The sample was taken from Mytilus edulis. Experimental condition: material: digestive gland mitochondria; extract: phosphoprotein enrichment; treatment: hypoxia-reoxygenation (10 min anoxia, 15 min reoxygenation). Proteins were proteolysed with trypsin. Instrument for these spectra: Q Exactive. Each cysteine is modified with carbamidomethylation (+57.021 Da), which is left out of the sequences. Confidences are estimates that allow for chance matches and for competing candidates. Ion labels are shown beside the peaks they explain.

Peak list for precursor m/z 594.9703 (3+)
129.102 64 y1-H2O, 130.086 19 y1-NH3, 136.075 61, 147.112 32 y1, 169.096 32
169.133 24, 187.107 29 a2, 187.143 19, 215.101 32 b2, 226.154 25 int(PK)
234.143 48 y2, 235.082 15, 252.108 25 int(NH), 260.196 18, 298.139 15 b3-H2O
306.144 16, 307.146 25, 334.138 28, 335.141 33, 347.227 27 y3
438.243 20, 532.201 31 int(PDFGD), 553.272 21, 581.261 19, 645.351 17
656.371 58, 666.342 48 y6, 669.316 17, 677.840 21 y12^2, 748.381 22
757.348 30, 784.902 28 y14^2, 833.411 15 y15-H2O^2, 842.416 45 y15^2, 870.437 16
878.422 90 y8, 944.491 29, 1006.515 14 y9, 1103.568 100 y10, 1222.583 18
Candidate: VDTINHPKPDFGDISK (prob. 99%)
Modified residues: none | Formula: C79H123N21O26 | Precursor mass error: -3.2 ppm | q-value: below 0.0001 | Residues the ladder does not order: T3-I4, N5-H6, P9-D10, F11-D13